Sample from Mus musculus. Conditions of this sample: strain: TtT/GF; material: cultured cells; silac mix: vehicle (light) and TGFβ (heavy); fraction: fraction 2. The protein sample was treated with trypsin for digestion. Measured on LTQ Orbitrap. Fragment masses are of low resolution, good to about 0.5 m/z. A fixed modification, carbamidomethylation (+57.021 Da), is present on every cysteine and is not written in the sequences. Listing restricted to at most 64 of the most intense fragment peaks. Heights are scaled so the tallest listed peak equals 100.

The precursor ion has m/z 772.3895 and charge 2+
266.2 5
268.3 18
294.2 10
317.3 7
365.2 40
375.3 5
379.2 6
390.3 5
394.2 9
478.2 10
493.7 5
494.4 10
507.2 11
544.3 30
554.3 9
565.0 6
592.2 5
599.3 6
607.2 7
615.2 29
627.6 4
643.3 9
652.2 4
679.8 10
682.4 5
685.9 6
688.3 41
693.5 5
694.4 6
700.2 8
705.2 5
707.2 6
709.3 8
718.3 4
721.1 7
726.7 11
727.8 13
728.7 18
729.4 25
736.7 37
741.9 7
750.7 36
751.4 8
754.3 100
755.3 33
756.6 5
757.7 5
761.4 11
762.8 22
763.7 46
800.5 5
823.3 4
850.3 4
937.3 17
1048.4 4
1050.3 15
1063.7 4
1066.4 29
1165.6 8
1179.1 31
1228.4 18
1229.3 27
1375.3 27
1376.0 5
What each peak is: y2 +SR[+6.0201] 268.3, y3 +P 365.2, y4 +E 494.4, y5 +A 565.0, y6 +E 694.4, y7 +E 823.3, y8 +N 937.3, y9 +E 1066.4, y10 +V 1165.6, y12 +PL 1375.3, y12++ 688.3, y13++ +P 736.7, b3 +APP 266.2, b4 +L 379.2, b5 +V 478.2, b6 +E 607.2, b7 +N 721.1, b8 +E 850.3, b10 +EA 1050.3, b11 +E 1179.1, y9-H2O 1048.4, y13-H2O++ 727.8
Candidate peptides:
- APPLVENEEAEPSR[+6.0201] 99%
Mods: a heavy SILAC label on R14
Share of listed intensity explained: 37%
Backbone bonds with an ion: 12 of 13
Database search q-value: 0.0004
Source protein: PDZ domain-containing protein GIPC1 (Gipc1, Q9Z0G0)
Protein's organism: Mus musculus
Observed mass: 1542.764 Da